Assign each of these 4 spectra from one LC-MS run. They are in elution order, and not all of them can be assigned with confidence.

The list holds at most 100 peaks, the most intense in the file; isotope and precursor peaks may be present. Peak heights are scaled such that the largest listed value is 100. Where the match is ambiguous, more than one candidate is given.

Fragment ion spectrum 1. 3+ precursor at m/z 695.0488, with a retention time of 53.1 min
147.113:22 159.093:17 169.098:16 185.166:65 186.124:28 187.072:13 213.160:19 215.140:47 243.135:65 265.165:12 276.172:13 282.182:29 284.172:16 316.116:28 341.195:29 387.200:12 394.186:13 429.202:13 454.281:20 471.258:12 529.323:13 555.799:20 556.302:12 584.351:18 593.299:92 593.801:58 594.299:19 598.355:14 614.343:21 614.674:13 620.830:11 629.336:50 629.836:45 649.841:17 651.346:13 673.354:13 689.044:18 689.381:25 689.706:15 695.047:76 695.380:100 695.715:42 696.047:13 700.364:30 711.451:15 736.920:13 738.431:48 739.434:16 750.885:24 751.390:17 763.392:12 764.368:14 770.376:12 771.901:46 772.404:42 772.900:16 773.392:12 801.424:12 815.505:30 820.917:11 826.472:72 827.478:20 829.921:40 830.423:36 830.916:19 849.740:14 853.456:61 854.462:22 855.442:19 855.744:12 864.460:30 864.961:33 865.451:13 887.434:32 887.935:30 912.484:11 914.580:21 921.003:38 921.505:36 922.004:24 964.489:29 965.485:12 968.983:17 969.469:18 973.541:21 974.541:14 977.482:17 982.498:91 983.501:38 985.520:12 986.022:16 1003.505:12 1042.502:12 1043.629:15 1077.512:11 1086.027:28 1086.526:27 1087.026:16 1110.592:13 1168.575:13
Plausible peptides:
* IELK(cam)GIDFKEDGNILGHK - fairly high
Theoretical neutral mass: 2082.1110 Da
Taxon: Aequorea victoria
Order not fixed by the main ion series: G12-I14
Peak identities: 695.380 prec+++ iso1 | 982.498 y9 | 695.047 prec+++ | 826.472 b7 | 243.135 b2 | 853.456 y8 | 629.336 y11++ | 738.431 y7 | 215.140 a2 | 771.901 y14++ | 629.836 y11++ iso1 | 695.715 prec+++ iso2 | 772.404 y14++ iso1 | 921.003 y16++ | 983.501 y9 iso1 | 921.505 y16++ iso1 | 864.961 y15++ iso1 | 864.460 y15++ | 341.195 y3 | 964.489 y9-H2O | 689.381 prec-NH3+++ | 922.004 y16++ iso2 | 854.462 y8 iso1 | 147.113 y1 | 973.541 b8 | 555.799 y10++ | 454.281 y4 | 827.478 b7 iso1 | 689.044 prec-H2O+++ | 986.022 y17++ iso1 | 772.900 y14++ iso2 | 284.172 y2 | 739.434 y7 iso1 | 711.451 b6 | 974.541 b8 iso1 | 598.355 b5 | 1110.592 y10 | 673.354 b11++ | 276.172 int FK | 696.047 prec+++ iso3 | 763.392 y14-NH3++ | 556.302 y10++ iso1 | 965.485 y9-H2O iso1 | 985.520 y17++ | 471.258 int K(cam)GID | 912.484 y16-NH3++ | 620.830 y11-NH3++

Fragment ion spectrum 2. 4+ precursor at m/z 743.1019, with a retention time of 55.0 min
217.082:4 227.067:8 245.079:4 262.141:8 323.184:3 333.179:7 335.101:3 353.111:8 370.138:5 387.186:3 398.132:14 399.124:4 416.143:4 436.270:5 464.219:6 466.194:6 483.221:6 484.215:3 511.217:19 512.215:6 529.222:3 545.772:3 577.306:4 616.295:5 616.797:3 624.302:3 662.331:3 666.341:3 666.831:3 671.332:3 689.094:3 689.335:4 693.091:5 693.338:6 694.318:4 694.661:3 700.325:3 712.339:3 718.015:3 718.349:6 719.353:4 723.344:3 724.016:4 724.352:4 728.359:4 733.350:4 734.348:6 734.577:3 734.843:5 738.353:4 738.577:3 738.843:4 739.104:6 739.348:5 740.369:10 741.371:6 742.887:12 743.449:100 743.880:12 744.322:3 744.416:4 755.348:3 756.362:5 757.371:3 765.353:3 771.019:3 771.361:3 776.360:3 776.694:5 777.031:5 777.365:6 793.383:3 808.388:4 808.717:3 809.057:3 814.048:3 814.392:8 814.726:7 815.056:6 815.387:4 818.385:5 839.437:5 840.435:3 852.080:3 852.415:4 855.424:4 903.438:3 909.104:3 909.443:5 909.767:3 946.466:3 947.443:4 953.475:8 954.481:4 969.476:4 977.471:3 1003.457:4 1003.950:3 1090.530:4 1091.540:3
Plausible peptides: unidentified

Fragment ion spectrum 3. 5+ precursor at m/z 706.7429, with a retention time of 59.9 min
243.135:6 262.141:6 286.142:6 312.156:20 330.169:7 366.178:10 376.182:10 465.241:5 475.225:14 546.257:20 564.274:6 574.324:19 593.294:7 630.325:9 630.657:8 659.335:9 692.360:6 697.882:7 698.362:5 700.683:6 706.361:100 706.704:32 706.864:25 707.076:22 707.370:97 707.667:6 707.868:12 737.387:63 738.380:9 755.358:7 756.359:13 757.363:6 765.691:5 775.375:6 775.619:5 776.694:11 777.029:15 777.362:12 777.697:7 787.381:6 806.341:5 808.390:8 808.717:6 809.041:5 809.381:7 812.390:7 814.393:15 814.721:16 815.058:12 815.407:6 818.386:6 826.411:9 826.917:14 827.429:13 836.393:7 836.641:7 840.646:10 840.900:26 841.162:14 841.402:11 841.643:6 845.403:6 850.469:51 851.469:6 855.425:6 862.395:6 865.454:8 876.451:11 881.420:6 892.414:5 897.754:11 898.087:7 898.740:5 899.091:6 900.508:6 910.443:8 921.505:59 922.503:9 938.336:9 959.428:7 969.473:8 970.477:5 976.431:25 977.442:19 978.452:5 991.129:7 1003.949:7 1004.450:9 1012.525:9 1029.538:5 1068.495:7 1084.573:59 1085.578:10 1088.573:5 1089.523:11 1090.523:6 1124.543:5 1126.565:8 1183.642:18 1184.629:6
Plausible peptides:
* GIDFKEDGNILGHKLEYNYNSH(ox)NVYIM(ox)ADK - low
* GIDFKEDGNILGH(ox)KLEYNYNSHNVYIM(ox)ADK - very low
The peaks do not settle the modification site.
Peak identities for the leading candidate: 976.431 b9 | 977.442 b9 iso1 | 814.721 y20+++ iso1 | 814.393 y20+++ | 777.029 y19+++ iso1 | 756.359 y6 | 815.058 y20+++ iso2 | 777.362 y19+++ iso2 | 776.694 y19+++ | 1089.523 b10 | 630.325 b12++ | 969.473 y8 | 777.697 y19+++ iso3 | 959.428 b9-NH3 | 593.294 y5 | 855.425 y7 | 757.363 y6 iso1 | 692.360 y6-CH4SO | 286.142 b3 | 262.141 y2 | 862.395 b8 | 1090.523 b10 iso1 | 892.414 b23+++ | 978.452 b9 iso2 | 970.477 y8 iso1

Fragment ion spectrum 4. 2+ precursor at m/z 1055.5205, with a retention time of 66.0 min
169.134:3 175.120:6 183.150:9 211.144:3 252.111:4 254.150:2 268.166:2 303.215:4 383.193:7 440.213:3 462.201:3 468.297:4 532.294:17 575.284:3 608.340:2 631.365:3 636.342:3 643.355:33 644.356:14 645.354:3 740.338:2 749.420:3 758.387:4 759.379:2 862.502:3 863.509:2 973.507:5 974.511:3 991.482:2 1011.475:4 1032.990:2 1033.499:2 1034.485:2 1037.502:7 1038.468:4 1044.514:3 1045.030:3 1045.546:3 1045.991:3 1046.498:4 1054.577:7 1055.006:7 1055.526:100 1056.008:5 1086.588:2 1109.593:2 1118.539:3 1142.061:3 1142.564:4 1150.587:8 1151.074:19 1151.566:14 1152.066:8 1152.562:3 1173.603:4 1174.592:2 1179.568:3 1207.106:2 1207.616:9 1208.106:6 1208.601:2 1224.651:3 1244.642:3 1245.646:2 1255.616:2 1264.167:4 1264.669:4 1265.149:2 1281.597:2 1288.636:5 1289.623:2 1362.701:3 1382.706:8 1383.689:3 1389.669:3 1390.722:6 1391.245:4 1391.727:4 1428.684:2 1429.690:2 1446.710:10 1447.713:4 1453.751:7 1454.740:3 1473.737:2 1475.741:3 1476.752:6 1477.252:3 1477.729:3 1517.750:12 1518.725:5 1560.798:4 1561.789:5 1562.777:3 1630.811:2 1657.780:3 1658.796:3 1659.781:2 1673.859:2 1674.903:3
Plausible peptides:
* ATGSYIAGTN(deam)GNSNGLVPM(ox)LR - low
* ATGSYIAGTNGN(deam)SNGLVPM(ox)LR - very low
* ATGSYIAGTNGNSN(deam)GLVPM(ox)LR - very low
The peaks do not settle the modification site.
Taxon: Homo sapiens
Peak identities for the leading candidate: 1055.526 prec++ | 532.294 y4 | 1517.750 y15 | 1446.710 y14 | 1382.706 y14-CH4SO | 1453.751 y15-CH4SO | 175.120 y1 | 1288.636 y12 | 1046.498 prec-H2O++ | 1447.713 y14 iso1 | 468.297 y4-CH4SO | 1173.603 y11 | 1011.475 y20-NH3++ | 1658.796 b18-NH3 | 575.284 b6-H2O | 462.201 b5-H2O | 631.365 y5 | 1657.780 b18-H2O | 1389.669 y13 | 1630.811 y16 | 1428.684 y14-H2O | 759.379 y15++ | 1429.690 y14-H2O iso1

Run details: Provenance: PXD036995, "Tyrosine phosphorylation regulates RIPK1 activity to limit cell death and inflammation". In terms of species, the sample is from Homo sapiens. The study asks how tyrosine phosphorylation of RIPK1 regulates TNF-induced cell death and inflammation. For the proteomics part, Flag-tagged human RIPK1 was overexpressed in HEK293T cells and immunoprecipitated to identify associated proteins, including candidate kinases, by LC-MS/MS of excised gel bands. Experimental condition: strain: HEK293T; material: cells; genotype: overexpression of Flag-tagged human RIPK1; treatment: anti-Flag pull-down of Flag-RIPK1; extract: anti-Flag immunoprecipitate, in-gel tryptic digest. Digestion was done with trypsin. Mass spectrometer Orbitrap Fusion, fragmentation HCD.